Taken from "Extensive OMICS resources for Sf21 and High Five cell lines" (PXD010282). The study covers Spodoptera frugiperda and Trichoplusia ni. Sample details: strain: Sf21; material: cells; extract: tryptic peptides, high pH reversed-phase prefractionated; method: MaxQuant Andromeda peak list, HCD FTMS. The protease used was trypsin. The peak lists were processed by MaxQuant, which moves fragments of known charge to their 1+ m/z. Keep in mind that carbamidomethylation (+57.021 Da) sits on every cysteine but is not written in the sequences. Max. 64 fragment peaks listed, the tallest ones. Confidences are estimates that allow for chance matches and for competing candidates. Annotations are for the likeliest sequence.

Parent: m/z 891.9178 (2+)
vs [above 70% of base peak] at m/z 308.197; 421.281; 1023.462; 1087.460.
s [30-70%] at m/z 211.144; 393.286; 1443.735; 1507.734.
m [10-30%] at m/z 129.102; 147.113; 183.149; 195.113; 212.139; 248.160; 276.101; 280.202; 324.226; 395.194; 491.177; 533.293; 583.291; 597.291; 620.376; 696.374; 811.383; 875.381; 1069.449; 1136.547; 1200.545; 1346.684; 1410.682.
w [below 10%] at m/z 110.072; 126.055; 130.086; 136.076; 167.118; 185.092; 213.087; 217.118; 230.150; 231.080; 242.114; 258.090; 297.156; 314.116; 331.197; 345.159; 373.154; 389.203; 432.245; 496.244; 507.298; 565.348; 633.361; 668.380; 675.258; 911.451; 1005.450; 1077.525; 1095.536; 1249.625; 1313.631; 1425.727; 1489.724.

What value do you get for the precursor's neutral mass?
1781.821 Da, where the mass equals 2 times (m/z − 1.00728).

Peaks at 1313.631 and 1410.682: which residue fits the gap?
The gap equals 97.051 and corresponds to proline (P), which has a residue mass of 97.053.

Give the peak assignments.
1087.460 [y9] | 1023.462 [y9-CH4SO] | 308.197 [internal PPI] | 421.281 [internal PPII] | 1443.735 [y13-CH4SO] | 1507.734 [y13] | 324.226 [internal PII] | 1346.684 [y12-CH4SO] | 1200.545 [y10] | 1136.547 [y10-CH4SO] | 1410.682 [y12] | 597.291 [y5] | 533.293 [y5-CH4SO] | 248.160 [y2] | 875.381 [y7] | 811.383 [y14-NH3++] | 491.177 [internal PDYD] | 276.101 [b3] | 1069.449 [y9-H2O] | 129.102 [y1-H2O] | 583.291 [b6] | 696.374 [b7] | 147.113 [y1] | 395.194 [y3] | 373.154 [b4] | 136.076 [Y immonium] | 496.244 [y4] | 432.245 [y4-CH4SO] | 331.197 [y3-CH4SO] | 633.361 [internal PPIIPD] | 130.086 [y1-NH3] | 258.090 [b3-H2O] | 1489.724 [y13-H2O] | 1249.625 [y11-CH4SO] | 668.380 [a7] | 230.150 [y2-H2O] | 1313.631 [y11] | 345.159 [a4]

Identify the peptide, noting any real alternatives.
SGMPPIIPDYDTTM[+15.9949]TK, firm, 99%

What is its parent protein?
Leukotriene A-4 hydrolase isoform X1 (LOC118266432, A0A9R0EHW0, Spodoptera frugiperda), residues 522 to 537.

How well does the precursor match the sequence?
Compared with the calculated m/z (891.9181), the error amounts to -0.3 ppm.

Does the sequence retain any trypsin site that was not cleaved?
It has none.